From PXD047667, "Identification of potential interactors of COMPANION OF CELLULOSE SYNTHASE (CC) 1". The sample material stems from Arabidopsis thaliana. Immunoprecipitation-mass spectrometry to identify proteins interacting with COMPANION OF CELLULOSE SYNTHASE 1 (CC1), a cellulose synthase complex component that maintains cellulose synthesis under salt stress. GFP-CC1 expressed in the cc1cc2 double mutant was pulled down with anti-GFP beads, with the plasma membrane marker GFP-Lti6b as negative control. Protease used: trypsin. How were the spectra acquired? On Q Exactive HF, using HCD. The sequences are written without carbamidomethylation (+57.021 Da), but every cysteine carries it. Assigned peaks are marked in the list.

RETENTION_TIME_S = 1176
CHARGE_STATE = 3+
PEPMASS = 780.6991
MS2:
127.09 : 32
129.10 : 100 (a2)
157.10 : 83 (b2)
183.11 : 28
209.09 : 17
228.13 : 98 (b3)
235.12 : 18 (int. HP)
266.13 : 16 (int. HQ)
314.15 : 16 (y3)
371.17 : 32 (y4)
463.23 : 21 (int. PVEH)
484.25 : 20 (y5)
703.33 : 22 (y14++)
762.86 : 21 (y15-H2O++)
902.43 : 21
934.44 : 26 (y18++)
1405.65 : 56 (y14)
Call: GVAMNPVEHPHGGGNHQHIGHAS
How sure: 90%
Mods: none; Monoisotopic mass: 2339.0726 Da; Precursor mass error: +1.2 ppm; Bonds covered: 7 of 22; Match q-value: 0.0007; Measured neutral mass: 2339.075 Da; Cleavage: one end was not made by the enzyme; Order taken from the database: G1-V2, M4-N5, P6-H9, P10-H18, H21-S23